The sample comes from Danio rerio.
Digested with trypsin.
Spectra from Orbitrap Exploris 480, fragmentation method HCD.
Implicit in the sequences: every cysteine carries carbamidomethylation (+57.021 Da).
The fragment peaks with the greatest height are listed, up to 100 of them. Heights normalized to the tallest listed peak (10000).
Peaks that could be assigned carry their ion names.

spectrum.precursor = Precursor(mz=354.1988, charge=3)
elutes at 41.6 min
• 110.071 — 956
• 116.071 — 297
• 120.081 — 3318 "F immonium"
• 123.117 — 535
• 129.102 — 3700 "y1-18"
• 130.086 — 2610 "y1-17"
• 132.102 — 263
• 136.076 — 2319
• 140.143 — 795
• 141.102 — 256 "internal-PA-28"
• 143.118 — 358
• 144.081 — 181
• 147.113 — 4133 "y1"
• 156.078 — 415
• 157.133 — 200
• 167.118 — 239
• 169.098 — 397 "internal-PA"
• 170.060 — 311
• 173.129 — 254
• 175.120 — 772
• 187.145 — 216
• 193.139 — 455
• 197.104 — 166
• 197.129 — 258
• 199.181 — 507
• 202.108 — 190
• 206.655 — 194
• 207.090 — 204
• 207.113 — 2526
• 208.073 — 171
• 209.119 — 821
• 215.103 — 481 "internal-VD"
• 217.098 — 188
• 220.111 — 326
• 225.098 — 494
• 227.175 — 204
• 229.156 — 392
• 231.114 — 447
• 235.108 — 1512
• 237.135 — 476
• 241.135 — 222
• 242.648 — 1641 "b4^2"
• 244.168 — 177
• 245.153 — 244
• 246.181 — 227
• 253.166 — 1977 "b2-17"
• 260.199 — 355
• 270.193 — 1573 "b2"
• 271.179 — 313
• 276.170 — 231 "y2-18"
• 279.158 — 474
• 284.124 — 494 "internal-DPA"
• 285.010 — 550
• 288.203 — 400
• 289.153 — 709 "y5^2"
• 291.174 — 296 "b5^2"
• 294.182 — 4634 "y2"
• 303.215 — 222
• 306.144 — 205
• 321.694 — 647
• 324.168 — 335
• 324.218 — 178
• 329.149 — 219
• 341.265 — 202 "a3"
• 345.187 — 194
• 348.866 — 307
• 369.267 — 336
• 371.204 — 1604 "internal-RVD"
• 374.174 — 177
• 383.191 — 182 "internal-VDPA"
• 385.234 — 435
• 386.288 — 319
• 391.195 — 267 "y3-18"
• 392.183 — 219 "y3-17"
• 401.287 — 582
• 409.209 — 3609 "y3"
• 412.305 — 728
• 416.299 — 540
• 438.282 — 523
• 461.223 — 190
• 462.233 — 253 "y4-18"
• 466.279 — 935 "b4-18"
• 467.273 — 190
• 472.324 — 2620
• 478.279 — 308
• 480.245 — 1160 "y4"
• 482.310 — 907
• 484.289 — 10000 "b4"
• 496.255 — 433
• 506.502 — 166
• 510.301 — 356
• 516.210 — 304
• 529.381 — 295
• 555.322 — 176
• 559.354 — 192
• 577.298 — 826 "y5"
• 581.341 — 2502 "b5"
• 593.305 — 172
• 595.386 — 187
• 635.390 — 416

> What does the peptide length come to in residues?
Length: 9 residues.

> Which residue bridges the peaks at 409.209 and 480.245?
Gap 71.036: alanine (A), residue mass 71.037.

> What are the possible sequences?
LRVDPAN(deam)FK
Probability correct: 99%
Runners-up: none

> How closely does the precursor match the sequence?
Theoretical m/z 354.1977; mass error +3.1 ppm.

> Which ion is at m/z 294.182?
The ion y2 accounts for m/z 294.182: the last 2 residues (FK), charge 1+.